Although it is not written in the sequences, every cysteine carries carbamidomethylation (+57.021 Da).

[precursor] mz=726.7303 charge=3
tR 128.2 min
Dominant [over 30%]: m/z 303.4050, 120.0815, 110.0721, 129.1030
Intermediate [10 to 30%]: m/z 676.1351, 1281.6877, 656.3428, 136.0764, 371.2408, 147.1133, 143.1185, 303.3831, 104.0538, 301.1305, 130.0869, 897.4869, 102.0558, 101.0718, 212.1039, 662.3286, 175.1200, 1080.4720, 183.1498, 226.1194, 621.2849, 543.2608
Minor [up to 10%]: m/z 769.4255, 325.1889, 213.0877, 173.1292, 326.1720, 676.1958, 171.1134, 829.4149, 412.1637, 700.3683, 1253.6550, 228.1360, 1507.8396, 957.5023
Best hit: HYELLLQPNLKEFTFTGK
Estimated probability: 99%
Mods: none
Calculated mass: 2177.1521 Da
Precursor mass error: +7.8 ppm
Matched intensity: 50%
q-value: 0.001
Interpreted peaks: 147.1133 (y1); 700.3683 (y6); 829.4149 (y7); 957.5023 (y8); 1281.6877 (y11); 301.1305 (b2); 543.2608 (b4); 656.3428 (b5); 769.4255 (b6); 897.4869 (b7); 129.1030 (y1-18); 130.0869 (y1-17); 412.1637 (b3-18); 325.1889 (internal-PNL); 101.0718 (Q immonium); 102.0558 (E immonium); 110.0721 (H immonium); 120.0815 (F immonium); 136.0764 (Y immonium)

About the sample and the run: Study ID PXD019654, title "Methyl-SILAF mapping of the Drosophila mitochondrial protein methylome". Source species: Drosophila melanogaster. The digest was prepared with trypsin. Fragmentation mode: HCD.